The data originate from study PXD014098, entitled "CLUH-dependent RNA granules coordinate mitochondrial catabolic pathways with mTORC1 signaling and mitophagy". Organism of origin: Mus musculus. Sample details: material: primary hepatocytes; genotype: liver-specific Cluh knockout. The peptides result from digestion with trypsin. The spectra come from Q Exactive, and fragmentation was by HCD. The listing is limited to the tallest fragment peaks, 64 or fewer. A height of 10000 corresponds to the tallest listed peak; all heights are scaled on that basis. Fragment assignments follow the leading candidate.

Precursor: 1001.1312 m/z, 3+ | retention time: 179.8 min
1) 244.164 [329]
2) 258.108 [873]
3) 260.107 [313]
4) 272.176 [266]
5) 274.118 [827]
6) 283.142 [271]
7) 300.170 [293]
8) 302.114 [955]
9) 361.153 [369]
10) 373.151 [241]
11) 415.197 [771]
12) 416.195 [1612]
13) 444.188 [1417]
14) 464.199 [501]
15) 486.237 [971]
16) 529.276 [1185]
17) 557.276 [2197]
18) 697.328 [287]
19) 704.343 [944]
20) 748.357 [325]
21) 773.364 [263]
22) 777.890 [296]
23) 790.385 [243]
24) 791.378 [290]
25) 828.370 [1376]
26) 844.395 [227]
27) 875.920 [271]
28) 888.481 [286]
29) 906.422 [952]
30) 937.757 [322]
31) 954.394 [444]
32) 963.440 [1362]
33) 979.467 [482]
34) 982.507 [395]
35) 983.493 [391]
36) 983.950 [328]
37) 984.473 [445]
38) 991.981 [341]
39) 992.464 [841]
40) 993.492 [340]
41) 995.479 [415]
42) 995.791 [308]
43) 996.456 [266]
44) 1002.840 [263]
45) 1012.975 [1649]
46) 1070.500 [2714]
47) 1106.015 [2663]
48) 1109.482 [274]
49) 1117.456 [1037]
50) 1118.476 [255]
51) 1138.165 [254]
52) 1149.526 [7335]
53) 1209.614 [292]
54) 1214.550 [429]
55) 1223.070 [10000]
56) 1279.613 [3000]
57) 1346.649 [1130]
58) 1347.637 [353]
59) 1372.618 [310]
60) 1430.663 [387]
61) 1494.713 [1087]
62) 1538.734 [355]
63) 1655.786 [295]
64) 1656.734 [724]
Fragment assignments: 1223.070 (y21 2+); 1149.526 (y20 2+); 1279.613 (y22 2+); 1070.500 (y18 2+); 1106.015 (y19 2+); 557.276 (b5); 1012.975 (y17 2+); 416.195 (a4); 444.188 (b4); 828.370 (y14 2+); 963.440 (y16 2+); 529.276 (a5); 1346.649 (b12); 1117.456 (y8); 486.237 (int ADWL); 302.114 (int DW); 906.422 (y15 2+); 704.343 (b6); 258.108 (b3); 274.118 (int DW-CO); 415.197 (int DWL); 1214.550 (y21-NH3 2+); 995.479 (precursor-NH3 3+); 300.170 (int WL); 791.378 (b7); 272.176 (int WL-CO); 773.364 (b7-H2O); 790.385 (b15-H2O 2+); 373.151 (int ADW); 844.395 (b8-H2O)
ID: AADWLFSADVNRPPGSTVYTC(+57.02)M(+31.99)LNQR
P(correct): 35%
Measured neutral mass: 3000.372 Da